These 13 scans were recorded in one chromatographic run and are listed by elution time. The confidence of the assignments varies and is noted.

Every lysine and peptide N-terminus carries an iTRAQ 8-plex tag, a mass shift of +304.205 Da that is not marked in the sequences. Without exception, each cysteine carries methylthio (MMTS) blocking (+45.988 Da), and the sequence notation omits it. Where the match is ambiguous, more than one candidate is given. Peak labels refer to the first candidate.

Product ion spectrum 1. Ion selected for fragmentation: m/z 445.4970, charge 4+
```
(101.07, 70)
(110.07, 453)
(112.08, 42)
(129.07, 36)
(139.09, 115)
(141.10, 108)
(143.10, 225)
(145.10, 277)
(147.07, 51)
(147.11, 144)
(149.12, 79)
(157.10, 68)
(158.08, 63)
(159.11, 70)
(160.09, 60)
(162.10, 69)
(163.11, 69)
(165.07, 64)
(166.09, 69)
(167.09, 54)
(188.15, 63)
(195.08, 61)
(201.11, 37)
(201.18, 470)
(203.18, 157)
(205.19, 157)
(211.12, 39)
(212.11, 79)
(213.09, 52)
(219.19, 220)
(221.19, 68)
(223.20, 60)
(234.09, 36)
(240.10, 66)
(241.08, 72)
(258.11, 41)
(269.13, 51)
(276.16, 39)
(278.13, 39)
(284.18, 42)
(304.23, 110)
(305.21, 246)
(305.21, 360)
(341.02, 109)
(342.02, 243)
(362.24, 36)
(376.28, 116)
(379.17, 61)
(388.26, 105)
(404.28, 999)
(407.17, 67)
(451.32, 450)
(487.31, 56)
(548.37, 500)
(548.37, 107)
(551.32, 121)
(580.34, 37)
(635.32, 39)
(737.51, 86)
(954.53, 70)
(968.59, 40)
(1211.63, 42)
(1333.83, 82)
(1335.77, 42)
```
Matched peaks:
| m/z | ion |
|---|---|
| 451.32 | y1 +K |
| 548.37 | y2 +P |
| 404.28 | b1 +V |
| 551.32 | b2 +M[Oxidation] |
| 954.53 | y6-NH3 |
| 1211.63 | y8-NH3 |
| 376.28 | a1 |
| 101.07 | immonium Q |
| 110.07 | immonium H |
| 305.21 | intact tag |
Leading candidate: VM[Oxidation]QEQGTHPK
How sure: 0.90
Modifications: oxidation on M2
Molecular formula: C62[13C]14H127N21[15N]2O23S
Share of listed intensity explained: 33%
Precursor neutral mass: 1777.959 Da

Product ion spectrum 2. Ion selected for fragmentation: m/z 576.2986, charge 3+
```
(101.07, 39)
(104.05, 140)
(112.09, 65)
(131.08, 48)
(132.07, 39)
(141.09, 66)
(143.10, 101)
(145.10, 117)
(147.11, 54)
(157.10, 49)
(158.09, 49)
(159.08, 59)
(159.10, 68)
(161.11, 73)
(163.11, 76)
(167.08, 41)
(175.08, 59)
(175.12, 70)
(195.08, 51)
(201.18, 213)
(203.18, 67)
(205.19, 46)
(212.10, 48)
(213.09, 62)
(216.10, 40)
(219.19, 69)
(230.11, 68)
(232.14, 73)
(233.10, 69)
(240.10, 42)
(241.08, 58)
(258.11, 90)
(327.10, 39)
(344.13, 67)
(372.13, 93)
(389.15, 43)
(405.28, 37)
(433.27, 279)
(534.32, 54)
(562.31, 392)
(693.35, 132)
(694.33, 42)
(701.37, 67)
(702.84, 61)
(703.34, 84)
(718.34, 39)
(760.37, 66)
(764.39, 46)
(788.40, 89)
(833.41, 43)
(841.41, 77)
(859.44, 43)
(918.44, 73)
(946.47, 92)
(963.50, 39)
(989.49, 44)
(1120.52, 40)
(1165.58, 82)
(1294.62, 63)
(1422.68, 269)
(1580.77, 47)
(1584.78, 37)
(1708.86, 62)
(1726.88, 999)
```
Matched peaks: -
Leading candidate: unassigned
Precursor neutral mass: 1725.874 Da

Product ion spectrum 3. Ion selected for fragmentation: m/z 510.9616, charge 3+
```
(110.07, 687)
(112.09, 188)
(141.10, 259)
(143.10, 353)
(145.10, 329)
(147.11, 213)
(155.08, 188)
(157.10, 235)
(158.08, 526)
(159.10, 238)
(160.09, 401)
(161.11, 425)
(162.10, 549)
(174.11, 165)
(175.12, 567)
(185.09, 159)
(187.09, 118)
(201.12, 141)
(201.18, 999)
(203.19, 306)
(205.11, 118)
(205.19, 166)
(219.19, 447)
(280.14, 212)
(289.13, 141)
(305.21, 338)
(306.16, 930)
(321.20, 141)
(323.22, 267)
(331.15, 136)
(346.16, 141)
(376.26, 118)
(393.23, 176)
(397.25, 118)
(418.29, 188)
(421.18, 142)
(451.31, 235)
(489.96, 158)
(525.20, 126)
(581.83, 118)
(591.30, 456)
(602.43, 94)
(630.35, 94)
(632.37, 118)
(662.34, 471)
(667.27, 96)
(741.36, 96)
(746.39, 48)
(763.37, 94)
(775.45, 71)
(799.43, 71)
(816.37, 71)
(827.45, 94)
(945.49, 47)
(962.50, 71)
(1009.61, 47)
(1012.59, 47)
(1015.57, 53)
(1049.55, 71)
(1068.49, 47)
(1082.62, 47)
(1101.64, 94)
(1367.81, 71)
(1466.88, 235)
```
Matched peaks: -
Leading candidate: not identified
Precursor neutral mass: 1529.863 Da

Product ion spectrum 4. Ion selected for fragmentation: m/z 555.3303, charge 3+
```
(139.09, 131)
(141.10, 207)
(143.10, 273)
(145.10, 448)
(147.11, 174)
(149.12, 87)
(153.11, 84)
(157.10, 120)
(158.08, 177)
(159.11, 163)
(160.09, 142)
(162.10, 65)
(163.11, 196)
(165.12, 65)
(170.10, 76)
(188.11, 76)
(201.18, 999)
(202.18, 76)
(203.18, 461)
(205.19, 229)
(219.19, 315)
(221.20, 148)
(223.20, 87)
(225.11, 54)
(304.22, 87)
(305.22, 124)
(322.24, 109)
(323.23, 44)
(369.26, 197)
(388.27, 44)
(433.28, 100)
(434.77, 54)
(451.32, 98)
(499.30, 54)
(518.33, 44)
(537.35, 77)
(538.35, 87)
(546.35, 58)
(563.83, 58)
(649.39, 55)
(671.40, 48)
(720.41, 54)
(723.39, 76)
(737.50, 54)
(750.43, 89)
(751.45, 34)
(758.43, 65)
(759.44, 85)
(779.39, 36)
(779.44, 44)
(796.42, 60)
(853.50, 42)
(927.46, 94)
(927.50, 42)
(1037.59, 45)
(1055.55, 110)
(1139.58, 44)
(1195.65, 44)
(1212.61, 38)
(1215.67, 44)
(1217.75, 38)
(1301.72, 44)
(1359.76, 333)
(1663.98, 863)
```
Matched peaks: -
Leading candidate: no peptide assigned
Precursor neutral mass: 1662.969 Da

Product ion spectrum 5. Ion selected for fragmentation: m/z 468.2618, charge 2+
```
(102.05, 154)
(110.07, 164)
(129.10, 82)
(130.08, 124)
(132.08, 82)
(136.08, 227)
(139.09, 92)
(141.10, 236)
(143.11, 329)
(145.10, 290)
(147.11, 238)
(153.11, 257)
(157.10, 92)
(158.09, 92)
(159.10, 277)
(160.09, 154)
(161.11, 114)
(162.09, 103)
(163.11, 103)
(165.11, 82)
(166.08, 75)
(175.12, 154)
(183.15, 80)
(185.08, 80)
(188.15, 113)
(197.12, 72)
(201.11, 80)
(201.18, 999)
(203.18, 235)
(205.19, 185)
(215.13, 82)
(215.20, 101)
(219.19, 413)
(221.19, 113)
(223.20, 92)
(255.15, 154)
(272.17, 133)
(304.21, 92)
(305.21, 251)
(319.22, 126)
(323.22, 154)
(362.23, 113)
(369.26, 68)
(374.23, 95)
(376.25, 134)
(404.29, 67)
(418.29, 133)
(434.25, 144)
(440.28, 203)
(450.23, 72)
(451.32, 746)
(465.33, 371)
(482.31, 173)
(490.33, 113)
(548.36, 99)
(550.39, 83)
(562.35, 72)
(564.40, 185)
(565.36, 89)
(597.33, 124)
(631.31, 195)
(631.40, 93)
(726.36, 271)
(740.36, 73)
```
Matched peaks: -
Leading candidate: none found
Precursor neutral mass: 934.509 Da

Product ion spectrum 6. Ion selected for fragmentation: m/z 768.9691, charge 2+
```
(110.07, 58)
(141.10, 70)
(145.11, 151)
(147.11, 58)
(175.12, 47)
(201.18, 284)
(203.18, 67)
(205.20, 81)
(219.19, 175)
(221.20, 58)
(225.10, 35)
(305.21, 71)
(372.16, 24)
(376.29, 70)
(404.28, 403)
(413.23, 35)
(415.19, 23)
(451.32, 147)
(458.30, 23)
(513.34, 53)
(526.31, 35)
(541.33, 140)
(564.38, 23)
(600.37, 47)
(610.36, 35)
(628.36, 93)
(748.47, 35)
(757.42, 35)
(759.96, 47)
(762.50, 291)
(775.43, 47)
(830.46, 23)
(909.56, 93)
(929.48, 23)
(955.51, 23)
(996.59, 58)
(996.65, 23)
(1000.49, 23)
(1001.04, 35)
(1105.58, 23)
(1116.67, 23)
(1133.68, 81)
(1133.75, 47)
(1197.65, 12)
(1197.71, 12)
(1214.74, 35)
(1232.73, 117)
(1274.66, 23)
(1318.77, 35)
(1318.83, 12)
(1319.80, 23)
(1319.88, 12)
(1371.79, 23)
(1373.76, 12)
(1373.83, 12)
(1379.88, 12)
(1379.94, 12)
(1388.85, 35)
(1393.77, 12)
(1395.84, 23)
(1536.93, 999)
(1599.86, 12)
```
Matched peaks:
| m/z | ion |
|---|---|
| 451.32 | y1 +K |
| 762.50 | y4 +PTL |
| 909.56 | y5 +F |
| 996.59 | y6 +S |
| 1133.68 | y7 +H |
| 404.28 | b1 +V |
| 541.33 | b2 +H |
| 628.36 | b3 +S |
| 775.43 | b4 +F |
| 610.36 | b3-H2O |
| 757.42 | b4-H2O |
| 955.51 | b6-H2O |
| 376.29 | a1 |
| 513.34 | a2 |
| 600.37 | a3 |
| 759.96 | precursor-H2O^2 |
| 372.16 | internal-HSF |
| 110.07 | immonium H |
| 305.21 | intact tag |
Leading candidate: VHSFPTLK
How sure: 0.99
Modifications: only the fixed ones
Molecular formula: C58[13C]14H117N17[15N]2O17
Share of listed intensity explained: 39%
Precursor neutral mass: 1535.924 Da

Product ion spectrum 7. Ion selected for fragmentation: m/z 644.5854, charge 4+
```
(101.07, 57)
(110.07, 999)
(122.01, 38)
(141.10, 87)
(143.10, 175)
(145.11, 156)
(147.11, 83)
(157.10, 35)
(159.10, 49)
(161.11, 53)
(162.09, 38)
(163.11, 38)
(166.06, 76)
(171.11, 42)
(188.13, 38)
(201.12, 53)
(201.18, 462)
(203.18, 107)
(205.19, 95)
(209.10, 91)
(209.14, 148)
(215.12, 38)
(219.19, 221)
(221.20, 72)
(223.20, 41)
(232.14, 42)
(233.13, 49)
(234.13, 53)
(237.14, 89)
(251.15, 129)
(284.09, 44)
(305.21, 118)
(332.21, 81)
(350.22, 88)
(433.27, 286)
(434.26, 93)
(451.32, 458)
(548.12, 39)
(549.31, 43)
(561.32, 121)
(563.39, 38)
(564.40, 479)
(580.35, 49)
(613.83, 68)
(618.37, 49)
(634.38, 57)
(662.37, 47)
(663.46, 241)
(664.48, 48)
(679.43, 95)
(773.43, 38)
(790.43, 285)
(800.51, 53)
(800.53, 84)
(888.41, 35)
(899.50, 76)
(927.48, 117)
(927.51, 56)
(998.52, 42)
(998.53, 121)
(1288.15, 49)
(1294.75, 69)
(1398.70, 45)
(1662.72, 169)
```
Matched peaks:
| m/z | ion |
|---|---|
| 451.32 | y1 +K |
| 564.40 | y2 +L |
| 663.46 | y3 +V |
| 800.53 | y4 +H |
| 305.21 | y5^3 +I |
| 433.27 | b1 +Q |
| 561.32 | b2 +Q |
| 662.37 | b3 +T |
| 790.43 | b4 +Q |
| 927.48 | b5 +H |
| 998.53 | b6 +A |
| 549.31 | b7^2 +V |
| 613.83 | b8^2 +E |
| 1398.70 | b10 +GD |
| 1662.72 | b12 +CD |
| 888.41 | b13^2 +I |
| 634.38 | a3 |
| 899.50 | a5 |
| 1288.15 | precursor^2 |
| 237.14 | internal-HV |
| 251.15 | internal-IH |
| 350.22 | internal-IHV |
| 101.07 | immonium Q |
| 110.07 | immonium H |
Leading candidate: QQTQHAVEGDCDIHVLK
How sure: 0.99
Modifications: only the fixed ones
Molecular formula: C95[13C]14H179N31[15N]2O34S2
Share of listed intensity explained: 57%
Precursor neutral mass: 2574.312 Da

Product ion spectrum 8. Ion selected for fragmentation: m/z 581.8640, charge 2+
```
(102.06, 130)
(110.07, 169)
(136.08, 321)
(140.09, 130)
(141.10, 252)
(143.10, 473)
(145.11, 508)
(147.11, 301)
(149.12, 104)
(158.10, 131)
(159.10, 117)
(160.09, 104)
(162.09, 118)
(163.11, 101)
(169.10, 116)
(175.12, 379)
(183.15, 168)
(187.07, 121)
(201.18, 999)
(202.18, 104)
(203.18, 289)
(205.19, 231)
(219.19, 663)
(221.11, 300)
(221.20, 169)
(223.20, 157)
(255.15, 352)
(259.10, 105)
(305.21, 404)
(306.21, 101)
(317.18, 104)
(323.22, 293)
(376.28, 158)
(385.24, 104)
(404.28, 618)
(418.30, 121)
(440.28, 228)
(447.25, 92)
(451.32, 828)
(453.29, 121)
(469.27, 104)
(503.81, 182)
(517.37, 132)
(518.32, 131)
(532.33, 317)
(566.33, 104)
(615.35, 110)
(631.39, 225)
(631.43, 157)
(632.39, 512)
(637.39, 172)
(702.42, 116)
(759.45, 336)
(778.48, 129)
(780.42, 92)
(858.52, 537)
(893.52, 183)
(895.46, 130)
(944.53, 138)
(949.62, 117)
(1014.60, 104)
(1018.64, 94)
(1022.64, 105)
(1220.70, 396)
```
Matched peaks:
| m/z | ion |
|---|---|
| 175.12 | y1 +R |
| 631.39 | y5 |
| 759.45 | y6 +Q |
| 404.28 | b1 +V |
| 532.33 | b2 +Q |
| 778.48 | b4 +VF |
| 376.28 | a1 |
| 305.21 | intact tag |
Leading candidate: VQVFLPR
How sure: 0.95
Modifications: only the fixed ones
Molecular formula: C48[13C]7H91N14[15N]O12
Share of listed intensity explained: 17%
Precursor neutral mass: 1161.713 Da

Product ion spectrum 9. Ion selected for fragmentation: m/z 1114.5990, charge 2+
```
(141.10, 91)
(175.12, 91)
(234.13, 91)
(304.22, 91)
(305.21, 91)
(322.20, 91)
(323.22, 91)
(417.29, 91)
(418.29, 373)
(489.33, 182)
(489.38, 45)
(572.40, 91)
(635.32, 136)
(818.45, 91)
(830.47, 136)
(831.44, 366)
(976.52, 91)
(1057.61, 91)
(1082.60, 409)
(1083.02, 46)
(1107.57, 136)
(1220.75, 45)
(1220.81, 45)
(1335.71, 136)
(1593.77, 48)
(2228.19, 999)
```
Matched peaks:
| m/z | ion |
|---|---|
| 635.32 | y6 |
| 831.44 | y8 +PV |
| 1057.61 | y10 +IL |
| 1335.71 | y12 +FM |
| 418.29 | b1 +L |
| 489.33 | b2 +A |
| 976.52 | b6-CH4SO |
| 1107.57 | b7-CH4SO |
Leading candidate: LAM[Oxidation]QEFMILPVGAANFR
How sure: 0.85
Modifications: oxidation on M3
Molecular formula: C94[13C]7H162N25[15N]O26S2
Share of listed intensity explained: 36%
Precursor neutral mass: 2227.183 Da

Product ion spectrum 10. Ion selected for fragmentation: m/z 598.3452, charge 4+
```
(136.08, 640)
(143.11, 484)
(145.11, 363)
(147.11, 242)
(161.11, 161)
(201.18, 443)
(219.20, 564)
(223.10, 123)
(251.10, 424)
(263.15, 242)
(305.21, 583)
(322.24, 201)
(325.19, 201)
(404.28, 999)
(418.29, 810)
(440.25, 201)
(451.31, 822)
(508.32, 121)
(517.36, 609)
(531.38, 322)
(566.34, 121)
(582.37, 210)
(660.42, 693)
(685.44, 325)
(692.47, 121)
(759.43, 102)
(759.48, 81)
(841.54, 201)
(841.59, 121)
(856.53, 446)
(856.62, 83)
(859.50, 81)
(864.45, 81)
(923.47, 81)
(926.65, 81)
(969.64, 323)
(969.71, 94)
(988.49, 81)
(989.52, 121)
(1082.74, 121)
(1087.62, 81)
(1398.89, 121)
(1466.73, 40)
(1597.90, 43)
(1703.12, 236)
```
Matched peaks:
| m/z | ion |
|---|---|
| 451.31 | y1 +K |
| 582.37 | y2 +M |
| 988.49 | y5 +YEN |
| 404.28 | b1 +V |
| 517.36 | b2 +L |
| 685.44 | b4 +PA |
| 841.54 | b6 +VG |
| 136.08 | immonium Y |
Leading candidate: VLPAVGISYVVYENMK
How sure: 0.90
Modifications: only the fixed ones
Molecular formula: C97[13C]14H180N24[15N]2O29S
Share of listed intensity explained: 31%
Precursor neutral mass: 2389.352 Da

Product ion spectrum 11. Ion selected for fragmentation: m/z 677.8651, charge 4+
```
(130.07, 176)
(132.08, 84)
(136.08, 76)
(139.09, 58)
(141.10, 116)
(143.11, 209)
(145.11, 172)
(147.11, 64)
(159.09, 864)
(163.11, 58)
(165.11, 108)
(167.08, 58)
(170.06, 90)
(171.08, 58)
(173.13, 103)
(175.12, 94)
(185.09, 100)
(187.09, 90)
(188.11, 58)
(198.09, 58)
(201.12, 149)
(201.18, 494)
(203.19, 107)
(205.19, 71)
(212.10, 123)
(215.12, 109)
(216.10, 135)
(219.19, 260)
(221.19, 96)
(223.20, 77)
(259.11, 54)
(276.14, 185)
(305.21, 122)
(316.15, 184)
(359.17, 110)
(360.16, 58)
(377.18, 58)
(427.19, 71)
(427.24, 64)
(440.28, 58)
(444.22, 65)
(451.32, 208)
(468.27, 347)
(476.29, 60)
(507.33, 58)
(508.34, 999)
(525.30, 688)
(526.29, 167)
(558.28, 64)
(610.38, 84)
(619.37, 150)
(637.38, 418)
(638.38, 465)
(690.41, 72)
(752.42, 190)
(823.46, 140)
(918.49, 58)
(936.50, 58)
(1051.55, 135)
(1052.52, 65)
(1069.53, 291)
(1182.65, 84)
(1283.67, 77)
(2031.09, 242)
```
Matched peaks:
| m/z | ion |
|---|---|
| 451.32 | y1 +K |
| 508.34 | y2 +G |
| 637.38 | y3 +E |
| 823.46 | y4 +W |
| 526.29 | y6^2 +DL |
| 468.27 | b1 +Y |
| 525.30 | b2 +G |
| 638.38 | b3 +I |
| 752.42 | b4 +N |
| 1069.53 | b7 +TTD |
| 1182.65 | b8 +I |
| 619.37 | y3-H2O |
| 936.50 | b6-H2O |
| 1051.55 | b7-H2O |
| 1052.52 | b7-NH3 |
| 440.28 | a1 |
| 610.38 | a3 |
| 201.12 | internal-TV |
| 316.15 | internal-TVD |
| 377.18 | internal-FQT |
| 136.08 | immonium Y |
| 159.09 | immonium W |
| 305.21 | intact tag |
Leading candidate: YGINTTDIFQTVDLWEGK
How sure: 0.99
Modifications: only the fixed ones
Molecular formula: C110[13C]14H190N28[15N]2O37
Share of listed intensity explained: 57%
Precursor neutral mass: 2707.431 Da

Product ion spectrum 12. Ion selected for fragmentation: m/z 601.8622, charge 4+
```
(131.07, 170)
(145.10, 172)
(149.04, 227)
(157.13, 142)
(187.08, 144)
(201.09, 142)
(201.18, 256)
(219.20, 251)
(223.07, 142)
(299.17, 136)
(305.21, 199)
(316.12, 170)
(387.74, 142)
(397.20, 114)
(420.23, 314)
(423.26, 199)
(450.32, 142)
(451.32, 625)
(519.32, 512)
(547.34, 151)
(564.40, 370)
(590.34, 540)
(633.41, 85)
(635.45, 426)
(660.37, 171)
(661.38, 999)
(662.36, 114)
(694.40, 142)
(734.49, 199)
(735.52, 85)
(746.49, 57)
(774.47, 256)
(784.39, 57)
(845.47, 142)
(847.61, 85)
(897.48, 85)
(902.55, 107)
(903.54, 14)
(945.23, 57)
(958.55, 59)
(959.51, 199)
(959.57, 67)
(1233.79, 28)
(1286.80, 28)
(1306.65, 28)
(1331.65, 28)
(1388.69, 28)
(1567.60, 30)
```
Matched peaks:
| m/z | ion |
|---|---|
| 451.32 | y1 +K |
| 564.40 | y2 +L |
| 635.45 | y3 +A |
| 519.32 | b2 +DV |
| 590.34 | b3 +A |
| 661.38 | b4 +A |
| 774.47 | b5 +I |
| 201.09 | internal-AE |
| 299.17 | internal-IAGG |
| 305.21 | intact tag |
Leading candidate: DVAAIAGGLVDAEALVALK
How sure: 0.90
Modifications: only the fixed ones
Molecular formula: C94[13C]14H186N26[15N]2O32
Share of listed intensity explained: 48%
Precursor neutral mass: 2403.420 Da

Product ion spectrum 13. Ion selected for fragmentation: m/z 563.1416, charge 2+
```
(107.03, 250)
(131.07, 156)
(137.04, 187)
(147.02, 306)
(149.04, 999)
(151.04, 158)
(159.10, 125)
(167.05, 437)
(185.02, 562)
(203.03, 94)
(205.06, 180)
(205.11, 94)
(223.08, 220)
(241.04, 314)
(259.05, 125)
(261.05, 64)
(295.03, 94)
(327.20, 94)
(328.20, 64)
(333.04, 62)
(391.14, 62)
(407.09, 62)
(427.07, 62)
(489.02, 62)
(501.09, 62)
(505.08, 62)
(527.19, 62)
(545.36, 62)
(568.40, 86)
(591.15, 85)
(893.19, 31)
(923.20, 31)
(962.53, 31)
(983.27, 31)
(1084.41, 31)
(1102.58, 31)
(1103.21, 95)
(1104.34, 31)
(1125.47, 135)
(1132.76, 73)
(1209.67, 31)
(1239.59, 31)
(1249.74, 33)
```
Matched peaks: -
Leading candidate: none found
Precursor neutral mass: 1124.269 Da

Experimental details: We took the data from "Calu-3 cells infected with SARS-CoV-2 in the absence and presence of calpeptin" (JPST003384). The sample analysed here came from Homo sapiens. Conditions of this sample: strain: Calu-3; material: cells. Digestion of the proteins employed trypsin. The spectra were recorded on TripleTOF 5600.